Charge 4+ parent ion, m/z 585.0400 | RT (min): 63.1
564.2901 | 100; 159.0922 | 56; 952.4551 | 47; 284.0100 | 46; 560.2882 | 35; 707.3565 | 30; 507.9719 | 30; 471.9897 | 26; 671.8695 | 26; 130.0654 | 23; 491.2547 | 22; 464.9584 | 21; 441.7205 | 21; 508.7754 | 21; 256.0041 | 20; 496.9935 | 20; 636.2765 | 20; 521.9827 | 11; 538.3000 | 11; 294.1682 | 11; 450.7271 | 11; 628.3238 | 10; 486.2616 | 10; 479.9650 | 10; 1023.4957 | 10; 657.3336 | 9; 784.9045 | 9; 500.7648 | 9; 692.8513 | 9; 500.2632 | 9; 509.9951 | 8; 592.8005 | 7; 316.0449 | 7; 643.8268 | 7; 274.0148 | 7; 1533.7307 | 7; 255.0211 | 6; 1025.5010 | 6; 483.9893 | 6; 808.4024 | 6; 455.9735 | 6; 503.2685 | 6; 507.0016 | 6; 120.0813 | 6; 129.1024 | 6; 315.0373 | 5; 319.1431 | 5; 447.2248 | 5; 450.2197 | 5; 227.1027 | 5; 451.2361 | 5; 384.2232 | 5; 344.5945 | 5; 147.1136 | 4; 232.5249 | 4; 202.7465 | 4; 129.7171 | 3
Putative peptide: HRPHEVGSVQWAGSTFGPMQK picked at isotope +1
Chance of being right: 90%
Modified residues: none
Calculated monoisotopic mass: 2335.1280 Da
Matched intensity: 47%
Bond coverage: 11 of 20
Organism: Homo sapiens
Stretches of unproven order: H1-R2, P3-S8, G13-S14, P18-Q20
Assigned peaks: 564.2901 (b10(2+)); 159.0922 (immonium W); 952.4551 (y9); 560.2882 (y5); 707.3565 (y6); 491.2547 (b9-18(2+)); 441.7205 (b8-18(2+)); 294.1682 (b2); 450.7271 (b8(2+)); 1023.4957 (y10); 500.7648 (b9(2+) iso1); 692.8513 (b12(2+)); 500.2632 (b9(2+)); 808.4024 (y7); 503.2685 (y4); 120.0813 (immonium F); 129.1024 (y1-18); 147.1136 (y1)

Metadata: The sample under study is from Homo sapiens. Digest: trypsin. Fragmentation was carried out by HCD.